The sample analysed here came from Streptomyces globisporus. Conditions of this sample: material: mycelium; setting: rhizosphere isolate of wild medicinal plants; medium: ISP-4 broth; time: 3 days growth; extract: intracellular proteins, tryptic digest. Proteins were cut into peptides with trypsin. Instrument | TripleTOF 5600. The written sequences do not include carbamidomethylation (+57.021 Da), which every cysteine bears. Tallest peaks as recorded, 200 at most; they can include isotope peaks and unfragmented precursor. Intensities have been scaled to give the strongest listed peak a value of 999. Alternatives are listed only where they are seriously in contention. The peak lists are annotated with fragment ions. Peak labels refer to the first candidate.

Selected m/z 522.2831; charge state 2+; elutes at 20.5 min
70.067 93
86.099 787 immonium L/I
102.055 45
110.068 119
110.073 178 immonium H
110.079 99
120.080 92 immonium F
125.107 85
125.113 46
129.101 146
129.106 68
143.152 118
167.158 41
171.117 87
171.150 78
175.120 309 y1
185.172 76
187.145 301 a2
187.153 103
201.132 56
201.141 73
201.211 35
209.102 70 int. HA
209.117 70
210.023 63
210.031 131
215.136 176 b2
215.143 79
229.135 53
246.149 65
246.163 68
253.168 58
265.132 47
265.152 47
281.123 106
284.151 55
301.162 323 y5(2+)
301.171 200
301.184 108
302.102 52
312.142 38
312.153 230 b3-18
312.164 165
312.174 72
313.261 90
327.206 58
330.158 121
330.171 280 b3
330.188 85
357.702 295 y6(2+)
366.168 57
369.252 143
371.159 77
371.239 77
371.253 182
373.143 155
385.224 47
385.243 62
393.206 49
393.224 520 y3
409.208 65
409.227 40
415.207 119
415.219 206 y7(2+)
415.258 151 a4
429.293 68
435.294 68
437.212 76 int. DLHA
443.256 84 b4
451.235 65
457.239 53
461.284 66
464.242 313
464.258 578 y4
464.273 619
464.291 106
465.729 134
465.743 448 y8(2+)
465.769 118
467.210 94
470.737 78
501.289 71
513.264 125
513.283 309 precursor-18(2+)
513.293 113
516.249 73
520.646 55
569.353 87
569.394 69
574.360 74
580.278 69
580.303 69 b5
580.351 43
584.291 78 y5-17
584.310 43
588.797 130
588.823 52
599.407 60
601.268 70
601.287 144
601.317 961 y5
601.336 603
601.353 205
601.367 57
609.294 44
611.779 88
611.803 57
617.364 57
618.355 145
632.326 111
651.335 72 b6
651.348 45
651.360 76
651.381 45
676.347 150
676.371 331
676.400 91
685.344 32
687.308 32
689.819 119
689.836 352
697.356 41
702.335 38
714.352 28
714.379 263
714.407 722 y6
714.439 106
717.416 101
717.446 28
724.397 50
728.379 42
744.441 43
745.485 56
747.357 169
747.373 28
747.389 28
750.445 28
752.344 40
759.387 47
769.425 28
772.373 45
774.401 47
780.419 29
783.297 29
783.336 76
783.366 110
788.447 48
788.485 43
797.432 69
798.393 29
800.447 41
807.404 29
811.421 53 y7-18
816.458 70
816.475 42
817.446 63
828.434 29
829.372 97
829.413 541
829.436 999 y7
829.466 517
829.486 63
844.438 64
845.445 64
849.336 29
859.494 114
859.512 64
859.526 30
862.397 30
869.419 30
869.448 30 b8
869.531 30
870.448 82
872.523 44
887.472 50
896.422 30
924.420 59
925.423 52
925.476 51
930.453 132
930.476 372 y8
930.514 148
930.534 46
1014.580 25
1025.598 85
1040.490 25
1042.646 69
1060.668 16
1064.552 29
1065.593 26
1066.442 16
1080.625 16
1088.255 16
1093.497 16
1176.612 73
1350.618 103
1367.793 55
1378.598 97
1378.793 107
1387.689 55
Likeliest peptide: LTDLHAFAR [99%]
Mods: none
Elemental formula: C47H74N14O13
Precursor error: -4.1 ppm
Intensity explained: 37%
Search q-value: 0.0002
Protein match: Ribonuclease J (rnj, A0ABM9GP96)
Protein positions: 185-193
Species: Streptomyces globisporus
Neutral mass: 1042.552 Da
Order not shown by the fragments: F7-A8